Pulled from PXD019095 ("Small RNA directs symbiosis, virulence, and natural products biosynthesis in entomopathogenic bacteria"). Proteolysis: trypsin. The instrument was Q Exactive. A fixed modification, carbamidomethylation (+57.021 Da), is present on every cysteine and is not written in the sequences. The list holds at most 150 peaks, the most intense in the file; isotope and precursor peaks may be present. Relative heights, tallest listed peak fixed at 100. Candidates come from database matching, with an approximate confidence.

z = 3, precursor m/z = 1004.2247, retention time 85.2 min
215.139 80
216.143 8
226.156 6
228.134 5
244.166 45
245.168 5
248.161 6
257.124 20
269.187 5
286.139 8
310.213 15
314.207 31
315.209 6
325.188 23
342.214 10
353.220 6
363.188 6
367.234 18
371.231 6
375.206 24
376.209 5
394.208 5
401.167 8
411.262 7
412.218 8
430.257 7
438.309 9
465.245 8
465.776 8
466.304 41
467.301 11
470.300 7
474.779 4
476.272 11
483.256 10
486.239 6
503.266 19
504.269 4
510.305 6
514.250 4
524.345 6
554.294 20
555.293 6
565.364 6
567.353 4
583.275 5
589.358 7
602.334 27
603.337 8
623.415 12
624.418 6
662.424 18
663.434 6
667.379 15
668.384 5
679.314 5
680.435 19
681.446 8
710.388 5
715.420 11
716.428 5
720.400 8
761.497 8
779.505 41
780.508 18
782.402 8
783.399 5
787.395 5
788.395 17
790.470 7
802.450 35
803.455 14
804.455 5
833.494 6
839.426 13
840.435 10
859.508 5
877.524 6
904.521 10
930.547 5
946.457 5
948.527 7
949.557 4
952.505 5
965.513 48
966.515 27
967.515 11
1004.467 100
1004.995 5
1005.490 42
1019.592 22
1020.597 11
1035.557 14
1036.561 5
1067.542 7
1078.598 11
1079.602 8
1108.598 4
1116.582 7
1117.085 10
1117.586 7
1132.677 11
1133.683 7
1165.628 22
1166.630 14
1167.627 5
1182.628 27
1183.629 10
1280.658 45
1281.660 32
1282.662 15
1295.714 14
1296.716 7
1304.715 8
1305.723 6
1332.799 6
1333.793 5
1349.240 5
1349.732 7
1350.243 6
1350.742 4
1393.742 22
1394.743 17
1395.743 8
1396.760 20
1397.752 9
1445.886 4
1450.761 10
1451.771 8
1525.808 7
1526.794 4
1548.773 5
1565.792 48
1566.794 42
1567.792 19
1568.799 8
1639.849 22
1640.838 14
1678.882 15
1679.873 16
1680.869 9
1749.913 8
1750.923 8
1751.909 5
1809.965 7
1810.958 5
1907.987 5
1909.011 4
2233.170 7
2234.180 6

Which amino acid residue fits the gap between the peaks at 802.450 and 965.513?
The difference is 163.063, which corresponds to tyrosine (Y), residue mass 163.063.

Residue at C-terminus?
Residue: lysine (K).

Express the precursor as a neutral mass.
The expression (m/z − 1.00728) × 3 evaluates to 3009.652 Da.

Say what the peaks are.
y2 +PK at 244.166, y3 +M at 375.206, y4 +Q at 503.266, y5 +V at 602.334, y6 +I at 715.420, y7 +S at 802.450, y8 +Y at 965.513, y8 2+ at 483.256, y9 +L at 1078.598, y10 +S at 1165.628, y11 +D at 1280.658, y12 +I at 1393.742, y13 +G at 1450.761, y14 +N(deam) at 1565.792, y15 +L at 1678.882, y16 +A at 1749.913, y18 +SA at 1907.987, y21 2+ +PVQ at 1116.582, y26 2+ at 1349.240, b2 +TL at 215.139, b3 +V at 314.207, b4 +P at 411.262, b6 +VL at 623.415, b7 +G at 680.435, b8 +V at 779.505, b14 at 1332.799, b15 +L at 1445.886, y2-H2O at 226.156, y4-NH3 at 486.239, y14-NH3 at 1548.773, b7-H2O at 662.424, b8-H2O at 761.497, int(VQ) at 228.134, int(LN(deam)G) at 286.139, int(LVP) at 310.213, int(PVQ) at 325.188, int(GVPV) at 353.220, int(PVLG) at 367.234, int(N(deam)GID) at 401.167, int(PVQS) at 412.218, int(PVLGV) at 466.304, int(PVQSAA) at 554.294, b2 13C at 216.143, y2 13C at 245.168, b3 13C at 315.209, y3 13C at 376.209, int(PVLGV) 13C at 467.301, y4 13C at 504.269, int(PVQSAA) 13C at 555.293, y5 13C at 603.337, b6 13C at 624.418, b7-H2O 13C at 663.434, b7 13C at 681.446, y6 13C at 716.428, b8 13C at 780.508, y7 13C at 803.455, y7 13C2 at 804.455, y8 13C at 966.515, y8 13C2 at 967.515, y9 13C at 1079.602, y21 2+ 13C at 1117.085, y21 2+ 13C2 at 1117.586, y10 13C at 1166.630, y10 13C2 at 1167.627, y11 13C at 1281.660, y11 13C2 at 1282.662, b14 13C at 1333.793, y26 2+ 13C at 1349.732, y26 2+ 13C2 at 1350.243, y26 2+ 13C3 at 1350.742, y12 13C at 1394.743, y12 13C2 at 1395.743, y13 13C at 1451.771, y14 13C at 1566.794, y14 13C2 at 1567.792, y14 13C3 at 1568.799, y15 13C at 1679.873, y15 13C2 at 1680.869, y16 13C at 1750.923, y16 13C2 at 1751.909, y18 13C at 1909.011

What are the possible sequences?
TLVPVLGVPVQSAALN(deam)GIDSLYSIVQMPK 98%

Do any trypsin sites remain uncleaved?
No, none.

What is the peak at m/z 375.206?
The signal at m/z 375.206 is annotated y3: the last 3 residues (MPK), charge 1+.

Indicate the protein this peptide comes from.
N5-carboxyaminoimidazole ribonucleotide mutase (purE, A0A6L9JJZ8), residues 91 to 119.

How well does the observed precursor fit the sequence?
Since the calculated m/z is 1004.2226, the error works out to +2.1 ppm.